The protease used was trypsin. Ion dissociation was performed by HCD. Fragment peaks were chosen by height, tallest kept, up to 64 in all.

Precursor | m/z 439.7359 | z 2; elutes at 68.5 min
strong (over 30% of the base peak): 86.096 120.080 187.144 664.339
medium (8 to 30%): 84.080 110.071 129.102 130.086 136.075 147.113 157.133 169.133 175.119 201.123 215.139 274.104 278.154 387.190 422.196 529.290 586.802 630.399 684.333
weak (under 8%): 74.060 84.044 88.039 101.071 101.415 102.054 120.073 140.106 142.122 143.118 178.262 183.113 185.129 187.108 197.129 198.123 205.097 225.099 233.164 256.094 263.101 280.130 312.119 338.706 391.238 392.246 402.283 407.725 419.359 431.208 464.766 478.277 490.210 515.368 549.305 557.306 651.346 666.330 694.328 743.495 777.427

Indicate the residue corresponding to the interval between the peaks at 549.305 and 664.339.
Subtraction gives 115.034, which matches the residue mass of aspartate (D) (115.027).

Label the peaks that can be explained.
[(74.06, "a1"), (84.08, "Imm-K-NH3"), (86.10, "Imm-L/I"), (88.04, "Imm-D"), (129.10, "y1-H2O"), (130.09, "y1-NH3"), (147.11, "y1"), (157.13, "int(AL-CO)"), (185.13, "int(AL)"), (187.14, "a2"), (197.13, "b2-H2O"), (215.14, "b2"), (256.09, "int(DSA-H2O)"), (274.10, "int(DSA)"), (278.15, "y2"), (387.19, "int(IDSA)"), (391.24, "y3"), (549.31, "y5"), (664.34, "y6"), (777.43, "y7")]

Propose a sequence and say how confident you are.
1. TIDSALMK [95%]

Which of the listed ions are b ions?
b2.

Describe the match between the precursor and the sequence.
Error -0.7 ppm vs. calculated m/z 439.7362.